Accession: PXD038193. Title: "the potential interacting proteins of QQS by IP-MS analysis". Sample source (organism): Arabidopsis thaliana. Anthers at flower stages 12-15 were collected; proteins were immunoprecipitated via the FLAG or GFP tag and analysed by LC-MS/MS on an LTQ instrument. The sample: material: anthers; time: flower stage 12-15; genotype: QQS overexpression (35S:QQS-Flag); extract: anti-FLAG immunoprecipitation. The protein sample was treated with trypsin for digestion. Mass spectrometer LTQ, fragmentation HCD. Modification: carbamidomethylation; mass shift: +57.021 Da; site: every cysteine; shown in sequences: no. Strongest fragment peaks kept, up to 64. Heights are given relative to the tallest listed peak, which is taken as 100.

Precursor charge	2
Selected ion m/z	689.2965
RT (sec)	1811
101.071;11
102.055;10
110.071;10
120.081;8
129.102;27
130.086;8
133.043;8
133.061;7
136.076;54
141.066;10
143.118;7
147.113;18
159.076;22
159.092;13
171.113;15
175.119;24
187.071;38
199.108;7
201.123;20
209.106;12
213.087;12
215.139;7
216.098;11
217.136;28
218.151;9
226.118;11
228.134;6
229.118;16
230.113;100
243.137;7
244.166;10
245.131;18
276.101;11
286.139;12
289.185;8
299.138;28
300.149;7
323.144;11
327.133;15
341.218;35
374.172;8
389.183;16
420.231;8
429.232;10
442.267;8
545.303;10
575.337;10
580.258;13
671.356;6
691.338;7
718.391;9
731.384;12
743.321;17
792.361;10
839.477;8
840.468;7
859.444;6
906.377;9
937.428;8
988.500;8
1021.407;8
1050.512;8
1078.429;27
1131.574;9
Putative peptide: GELGDYYCMAAK
Match confidence: 99%
Modified residues: only the fixed ones | Monoisotopic mass: 1376.5741 Da | Error: +3.2 ppm | Share of listed intensity explained: 34% | Bond coverage: 10 of 11 | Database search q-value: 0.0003 | Taxon: Arabidopsis thaliana | Neutral mass: 1376.578 Da
Marked peaks: Imm-E = 102.06; y1-H2O = 129.10; y1-NH3 = 130.09; Imm-C(cam) = 133.04; Imm-Y = 136.08; y1 = 147.11; a2 = 159.08; b2 = 187.07; y2-NH3 = 201.12; y2 = 218.15; int. LGD = 286.14; y3 = 289.19; y4 = 420.23; y5 = 580.26; y6 = 743.32; y7 = 906.38; y8 = 1021.41; y9 = 1078.43